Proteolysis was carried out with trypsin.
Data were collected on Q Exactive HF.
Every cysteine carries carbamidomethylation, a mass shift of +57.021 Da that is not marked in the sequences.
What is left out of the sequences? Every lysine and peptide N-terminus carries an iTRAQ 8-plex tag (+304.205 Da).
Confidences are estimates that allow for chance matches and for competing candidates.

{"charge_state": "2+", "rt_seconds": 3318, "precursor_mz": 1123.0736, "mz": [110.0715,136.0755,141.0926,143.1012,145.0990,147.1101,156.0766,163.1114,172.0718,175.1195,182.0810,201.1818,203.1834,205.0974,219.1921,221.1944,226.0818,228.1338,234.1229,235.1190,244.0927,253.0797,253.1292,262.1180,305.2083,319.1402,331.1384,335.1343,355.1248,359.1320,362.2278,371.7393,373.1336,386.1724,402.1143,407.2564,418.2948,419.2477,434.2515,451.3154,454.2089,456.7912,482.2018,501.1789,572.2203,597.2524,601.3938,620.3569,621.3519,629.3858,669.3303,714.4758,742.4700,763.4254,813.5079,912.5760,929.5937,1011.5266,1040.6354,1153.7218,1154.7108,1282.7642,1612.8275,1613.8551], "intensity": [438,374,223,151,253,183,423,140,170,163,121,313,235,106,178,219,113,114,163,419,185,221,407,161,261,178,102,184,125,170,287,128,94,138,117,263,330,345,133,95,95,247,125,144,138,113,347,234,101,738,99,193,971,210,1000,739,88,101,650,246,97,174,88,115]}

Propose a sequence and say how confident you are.
GGPIIAVQIENEYGNFGY - high

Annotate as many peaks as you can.
136.0755: Imm-Y, 182.0810: y_1, 305.2083: tag ion, 319.1402: int GNF, 335.1343: int YGN, 355.1248: int ENE-H2O, 362.2278: b_1, 373.1336: int ENE, 386.1724: y_3, 419.2477: b_2, 482.2018: y_4-H2O, 601.3938: a_4, 629.3858: b_4, 714.4758: a_5, 742.4700: b_5, 813.5079: b_6, 912.5760: b_7, 1040.6354: b_8, 1153.7218: b_9, 1282.7642: b_10

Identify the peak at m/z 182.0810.
You are looking at y_1 at m/z 182.0810, which corresponds to the last residue (Y), charge 1+.

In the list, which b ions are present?
b1, b2, b4, b5, b6, b7, b8, b9 and b10.

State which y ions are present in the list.
y1 and y3.

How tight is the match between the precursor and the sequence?
Calculated m/z: 1123.0758; error: -1.9 ppm.